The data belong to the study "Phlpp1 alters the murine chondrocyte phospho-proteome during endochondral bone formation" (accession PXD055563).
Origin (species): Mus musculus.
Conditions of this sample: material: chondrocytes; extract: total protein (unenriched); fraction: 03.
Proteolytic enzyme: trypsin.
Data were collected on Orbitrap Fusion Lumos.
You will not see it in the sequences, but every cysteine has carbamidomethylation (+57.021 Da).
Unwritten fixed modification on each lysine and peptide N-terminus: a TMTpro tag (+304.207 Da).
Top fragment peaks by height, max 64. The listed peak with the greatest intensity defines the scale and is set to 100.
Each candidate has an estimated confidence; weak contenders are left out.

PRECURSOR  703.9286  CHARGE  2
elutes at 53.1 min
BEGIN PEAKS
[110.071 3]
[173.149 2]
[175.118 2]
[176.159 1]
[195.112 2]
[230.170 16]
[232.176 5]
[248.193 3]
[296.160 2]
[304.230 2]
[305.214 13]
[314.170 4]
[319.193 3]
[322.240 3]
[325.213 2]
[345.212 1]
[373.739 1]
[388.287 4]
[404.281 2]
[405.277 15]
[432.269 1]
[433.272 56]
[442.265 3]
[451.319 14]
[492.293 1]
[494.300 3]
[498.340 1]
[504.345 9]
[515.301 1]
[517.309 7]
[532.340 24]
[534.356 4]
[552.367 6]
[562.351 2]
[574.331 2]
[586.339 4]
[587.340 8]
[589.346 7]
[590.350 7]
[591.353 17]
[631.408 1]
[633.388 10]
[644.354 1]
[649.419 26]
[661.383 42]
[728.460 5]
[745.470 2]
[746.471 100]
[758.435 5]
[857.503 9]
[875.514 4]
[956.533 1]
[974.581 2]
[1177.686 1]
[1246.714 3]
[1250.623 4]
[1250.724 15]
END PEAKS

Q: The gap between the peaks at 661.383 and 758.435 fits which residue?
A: The gap comes to 97.052. The residue that fits is proline (P), residue mass 97.053.

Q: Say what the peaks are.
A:
451.32 y1 +K
552.37 y2 +T
649.42 y3 +P
746.47 y4 +P
373.74 y4^2
875.51 y5 +E
974.58 y6 +V
433.27 b1 +Q
532.34 b2 +V
661.38 b3 +E
758.44 b4 +P
956.53 b6 +PT
534.36 y2-H2O
631.41 y3-H2O
728.46 y4-H2O
857.50 y5-H2O
644.35 b3-NH3
405.28 a1
504.35 a2
633.39 a3
195.11 internal-PP
296.16 internal-PPT
305.21 tag ion

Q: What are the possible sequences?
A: QVEPPTK (0.99)

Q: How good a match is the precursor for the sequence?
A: The calculated value is m/z 703.9286, and the resulting error is 0.0 ppm.

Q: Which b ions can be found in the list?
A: b1, b2, b3, b4 and b6.